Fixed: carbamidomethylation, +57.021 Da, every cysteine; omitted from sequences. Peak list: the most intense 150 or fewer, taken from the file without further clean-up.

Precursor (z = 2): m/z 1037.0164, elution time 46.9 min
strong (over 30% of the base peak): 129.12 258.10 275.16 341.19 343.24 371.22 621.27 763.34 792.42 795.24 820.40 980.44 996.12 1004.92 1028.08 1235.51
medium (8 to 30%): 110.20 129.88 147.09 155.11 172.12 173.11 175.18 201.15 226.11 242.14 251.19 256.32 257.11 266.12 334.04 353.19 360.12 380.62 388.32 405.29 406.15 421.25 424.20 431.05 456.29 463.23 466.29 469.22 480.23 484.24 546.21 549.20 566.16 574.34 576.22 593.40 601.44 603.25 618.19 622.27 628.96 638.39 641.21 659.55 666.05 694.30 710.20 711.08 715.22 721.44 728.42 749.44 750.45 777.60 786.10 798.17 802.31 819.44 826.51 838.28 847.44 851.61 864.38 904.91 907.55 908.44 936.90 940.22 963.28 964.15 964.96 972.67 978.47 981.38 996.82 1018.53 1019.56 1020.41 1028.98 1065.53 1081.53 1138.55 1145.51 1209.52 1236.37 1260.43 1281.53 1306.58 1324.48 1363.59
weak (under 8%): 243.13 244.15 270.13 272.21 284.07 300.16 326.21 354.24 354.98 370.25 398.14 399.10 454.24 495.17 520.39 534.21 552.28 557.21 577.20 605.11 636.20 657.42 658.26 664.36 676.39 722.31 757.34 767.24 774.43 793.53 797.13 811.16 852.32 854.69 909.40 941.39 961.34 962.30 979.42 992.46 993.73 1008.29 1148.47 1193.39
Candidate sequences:
  SIGLIHQDNSTDAM(+15.99)GEIKK [99%]
Modifications: oxidation on M14 | Chemical formula: C86H145N25O32S | Theoretical neutral mass: 2072.0208 Da | Error: -1.2 ppm | Share of listed intensity explained: 41% | Residues the ladder does not order: A13-M14, G15-E16
Fragment matches: H immonium 110.20; y1-H2O+ 129.12; y1+ 147.09; a2+ 173.11; b2+ 201.15; b3+ 258.10; y2+ 275.16; a4+ 343.24; b4-H2O+ 353.19; y3-H2O+ 370.25; b4+ 371.22; y3+ 388.32; a5+ 456.29; b5-H2O+ 466.29; b5+ 484.24; y5+ 574.34; a6+ 593.40; b6-H2O+ 603.25; b6+ 621.27; b6+ M+1 622.27; y6+ or a7+ 721.44; b7+ 749.44; b7+ M+1 750.45; y7-H2O+ 774.43; y7+ 792.42; y7+ M+1 793.53; y14++ 795.24; b8-NH3+ 847.44; b8+ 864.38; y8+ 907.55; y16++ 908.44; y17++ 936.90; b9+ 978.47; b9+ M+1 979.42; y18++ 993.73; precursor-H2O++ 1028.08; b10+ 1065.53; b11-H2O+ 1148.47; y11+ 1209.52; b12+ 1281.53; y12-H2O+ 1306.58; y12+ 1324.48

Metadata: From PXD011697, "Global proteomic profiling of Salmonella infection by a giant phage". Biological source: Salmonella phage SPN3US. Proteins were subjected to digestion with trypsin. Spectra were acquired on Orbitrap Fusion Lumos. The fragment scans are low resolution (about ±0.5 m/z).